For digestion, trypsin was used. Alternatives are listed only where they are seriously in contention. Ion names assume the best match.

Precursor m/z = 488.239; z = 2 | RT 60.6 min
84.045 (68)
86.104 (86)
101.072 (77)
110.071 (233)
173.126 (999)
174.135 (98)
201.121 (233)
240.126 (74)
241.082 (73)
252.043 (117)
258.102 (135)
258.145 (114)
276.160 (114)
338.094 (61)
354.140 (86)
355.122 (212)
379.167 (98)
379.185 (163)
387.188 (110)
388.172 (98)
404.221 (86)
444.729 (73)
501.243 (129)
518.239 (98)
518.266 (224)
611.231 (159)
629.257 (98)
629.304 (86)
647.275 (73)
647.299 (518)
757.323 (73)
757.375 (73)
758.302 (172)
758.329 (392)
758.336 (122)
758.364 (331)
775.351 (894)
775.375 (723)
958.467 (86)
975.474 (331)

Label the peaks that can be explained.
84.05: immonium E-H2O
101.07: immonium Q
173.13: a2
201.12: b2
258.15: y2-H2O
276.16: y2
379.19: y6-H2O 2+
387.19: y3-NH3
388.17: y6 2+
404.22: y3
444.73: y7 2+
501.24: y4-NH3
518.27: y4
629.30: y5-H2O
647.30: y5
757.32: y6-H2O
758.33: y6-NH3
775.35: y6
975.47: parent

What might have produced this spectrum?
SLQENQEK
Chance of being right: 99%